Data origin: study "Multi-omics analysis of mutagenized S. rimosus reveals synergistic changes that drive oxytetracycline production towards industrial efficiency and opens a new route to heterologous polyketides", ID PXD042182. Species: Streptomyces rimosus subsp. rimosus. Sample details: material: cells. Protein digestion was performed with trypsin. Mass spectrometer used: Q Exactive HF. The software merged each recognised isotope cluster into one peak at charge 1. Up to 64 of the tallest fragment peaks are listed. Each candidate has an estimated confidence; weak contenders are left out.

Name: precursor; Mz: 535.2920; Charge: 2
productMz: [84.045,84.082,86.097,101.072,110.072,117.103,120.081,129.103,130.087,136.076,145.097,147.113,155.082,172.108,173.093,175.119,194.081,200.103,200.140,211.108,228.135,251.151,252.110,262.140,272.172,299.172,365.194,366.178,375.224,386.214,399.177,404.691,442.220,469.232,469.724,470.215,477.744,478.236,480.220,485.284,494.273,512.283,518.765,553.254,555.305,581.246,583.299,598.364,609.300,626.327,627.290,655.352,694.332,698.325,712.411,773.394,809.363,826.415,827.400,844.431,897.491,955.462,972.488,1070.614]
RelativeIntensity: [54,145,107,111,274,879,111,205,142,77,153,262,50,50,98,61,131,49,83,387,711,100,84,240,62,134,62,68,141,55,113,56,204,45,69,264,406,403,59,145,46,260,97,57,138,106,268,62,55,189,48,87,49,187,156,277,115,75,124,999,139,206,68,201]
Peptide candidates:
* TAGQNIVNPR (0.90)
Theoretical neutral mass: 1068.5676 Da
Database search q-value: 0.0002
Marked peaks: 712.411 (y6+), 145.097 (a2+), 485.284 (y4+), 897.491 (y8+), 101.072 (imm. Q), 86.097 (imm. L/I), 173.093 (b2+), 272.172 (y2+), 598.364 (y5+), 175.119 (y1+), 386.214 (y3+), 84.045 (imm. Q-NH3), 155.082 (b2-H2O+)